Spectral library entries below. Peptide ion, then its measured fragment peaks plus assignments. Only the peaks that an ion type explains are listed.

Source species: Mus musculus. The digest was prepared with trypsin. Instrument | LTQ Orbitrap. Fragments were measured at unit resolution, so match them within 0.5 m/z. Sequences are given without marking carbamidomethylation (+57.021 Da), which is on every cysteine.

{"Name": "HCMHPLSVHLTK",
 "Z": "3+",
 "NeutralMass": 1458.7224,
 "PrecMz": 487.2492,
 "mz": [298.23, 388.94, 438.86, 447.96, 538.22, 550.20, 566.21, 567.23, 607.11, 648.35, 657.54, 662.10, 684.44, 685.53, 797.54, 894.58],
 "intensity": [9, 17, 39, 100, 12, 20, 70, 13, 21, 16, 27, 29, 39, 8, 6, 9],
 "label": ["b2", "b6++", "b11+++ or y8-H2O++", "y8++", "a4", "b9++", "b4", "b4 iso1", "b10++", "b11-H2O++", "b11++", "y11++", "y6", "y6 iso1", "y7", "y8"]}
Probability: 99%